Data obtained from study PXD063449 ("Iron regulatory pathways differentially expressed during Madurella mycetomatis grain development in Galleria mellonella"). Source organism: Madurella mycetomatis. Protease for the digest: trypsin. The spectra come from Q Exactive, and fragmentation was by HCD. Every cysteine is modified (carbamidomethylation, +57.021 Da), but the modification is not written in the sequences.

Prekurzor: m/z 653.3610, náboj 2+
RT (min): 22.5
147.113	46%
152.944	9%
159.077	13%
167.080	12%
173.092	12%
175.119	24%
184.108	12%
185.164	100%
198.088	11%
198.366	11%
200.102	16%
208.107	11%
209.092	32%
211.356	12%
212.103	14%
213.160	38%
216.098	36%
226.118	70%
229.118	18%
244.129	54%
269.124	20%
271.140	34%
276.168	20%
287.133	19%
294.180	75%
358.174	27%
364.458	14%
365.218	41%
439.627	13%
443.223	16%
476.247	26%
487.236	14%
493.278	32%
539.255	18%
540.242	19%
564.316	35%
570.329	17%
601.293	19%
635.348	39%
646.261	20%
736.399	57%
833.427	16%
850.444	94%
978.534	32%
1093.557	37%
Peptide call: VLDKNTAAQAFK 0.99
Molecular formula: C58H96N16O18
Intensity explained: 73%
Backbone bonds with an ion: 10 of 11
From protein: 60S ribosomal protein L8 (MMYC01_206760, A0A175VVQ7)
Location: 72-83
Peptide ends: one end was not made by the enzyme
Peak annotations: y1 147.11; int TA 173.09; a2 185.16; int NT-H2O 198.09; int AQ 200.10; b2 213.16; int NT 216.10; int LD 229.12; int DK 244.13; int NTA-H2O 269.12; int AAQ 271.14; y2-H2O 276.17; int NTA 287.13; y2 294.18; int DKN 358.17; y3 365.22; y4-NH3 476.25; y4 493.28; y5 564.32; b5 570.33; y6 635.35; y7 736.40; y8-NH3 833.43; y8 850.44; y9 978.53; y10 1093.56